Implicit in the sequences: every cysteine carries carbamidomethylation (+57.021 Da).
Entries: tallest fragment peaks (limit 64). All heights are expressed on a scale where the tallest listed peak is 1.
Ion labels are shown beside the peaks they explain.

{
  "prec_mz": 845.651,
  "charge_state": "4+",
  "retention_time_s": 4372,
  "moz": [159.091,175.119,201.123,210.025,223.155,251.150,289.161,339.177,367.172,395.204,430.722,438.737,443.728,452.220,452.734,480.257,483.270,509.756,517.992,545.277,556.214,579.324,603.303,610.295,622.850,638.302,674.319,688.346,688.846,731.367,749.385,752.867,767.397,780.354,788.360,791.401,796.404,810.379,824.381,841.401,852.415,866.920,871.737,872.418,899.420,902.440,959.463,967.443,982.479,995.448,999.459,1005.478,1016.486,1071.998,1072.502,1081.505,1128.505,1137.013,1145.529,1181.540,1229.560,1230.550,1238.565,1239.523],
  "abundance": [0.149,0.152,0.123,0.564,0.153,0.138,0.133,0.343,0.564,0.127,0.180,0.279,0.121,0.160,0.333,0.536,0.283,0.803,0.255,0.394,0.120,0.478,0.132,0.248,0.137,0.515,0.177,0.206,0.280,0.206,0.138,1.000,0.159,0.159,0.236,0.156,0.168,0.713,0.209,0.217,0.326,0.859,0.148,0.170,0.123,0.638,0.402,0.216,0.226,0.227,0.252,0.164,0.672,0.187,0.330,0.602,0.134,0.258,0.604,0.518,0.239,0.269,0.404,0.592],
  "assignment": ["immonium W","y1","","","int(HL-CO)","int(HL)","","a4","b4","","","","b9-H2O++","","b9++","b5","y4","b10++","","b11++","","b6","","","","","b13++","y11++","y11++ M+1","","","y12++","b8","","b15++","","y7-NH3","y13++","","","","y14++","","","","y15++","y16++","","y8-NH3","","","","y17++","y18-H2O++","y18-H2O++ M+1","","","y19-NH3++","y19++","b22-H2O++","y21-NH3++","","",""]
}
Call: TGAHLVSTHNAEENNALDEFTQWSSRPNPR via the M+1 peak, 80%; else TGAHLVSTHNAEEN[Deamidated]NALDEFTQWSSRPNPR, 10%
The extra dalton could be deamidation or an isotope peak.
From protein: Lectin (LOC106597314, A0A1S3QVR5)
Protein positions: 75-104
Observed mass: 3378.575 Da (M+1 peak)

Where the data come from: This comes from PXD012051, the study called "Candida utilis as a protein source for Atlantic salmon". Source species: Salmo salar. Conditions of this sample: material: blood plasma. The sample was digested using trypsin. MS instrument: Q Exactive.